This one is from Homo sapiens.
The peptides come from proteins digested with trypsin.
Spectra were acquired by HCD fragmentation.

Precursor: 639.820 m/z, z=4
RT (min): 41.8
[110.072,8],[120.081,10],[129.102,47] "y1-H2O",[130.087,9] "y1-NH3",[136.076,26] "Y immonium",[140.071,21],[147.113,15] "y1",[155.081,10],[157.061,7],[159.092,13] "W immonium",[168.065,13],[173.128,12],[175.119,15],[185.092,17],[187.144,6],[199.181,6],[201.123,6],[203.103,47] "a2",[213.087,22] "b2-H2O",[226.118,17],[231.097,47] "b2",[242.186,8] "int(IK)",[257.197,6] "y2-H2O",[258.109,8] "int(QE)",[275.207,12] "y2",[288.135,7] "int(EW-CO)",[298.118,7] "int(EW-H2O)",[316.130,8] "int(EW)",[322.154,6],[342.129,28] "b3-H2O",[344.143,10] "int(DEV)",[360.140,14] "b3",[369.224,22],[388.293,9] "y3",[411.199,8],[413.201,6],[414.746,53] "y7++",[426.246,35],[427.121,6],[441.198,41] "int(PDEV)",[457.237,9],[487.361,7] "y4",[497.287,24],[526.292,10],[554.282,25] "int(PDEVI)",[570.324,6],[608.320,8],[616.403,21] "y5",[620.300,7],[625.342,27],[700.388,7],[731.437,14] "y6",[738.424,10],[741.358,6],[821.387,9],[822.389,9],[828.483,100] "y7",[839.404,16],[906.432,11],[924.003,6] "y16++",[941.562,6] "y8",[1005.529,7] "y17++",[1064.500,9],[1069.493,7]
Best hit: TEEWYGTQYKQEAIPDEVIKK selected as M+1, 85%; or another sequence or form, 15%
Elemental formula: C116H175N27O38
Calculated mass: 2554.2591 Da
Intensity explained: 61%
Bond coverage: 12 of 20
Protein match: Insulin-degrading enzyme (IDE, P14735)
Stretches of unproven order: T1-E2, G6-A13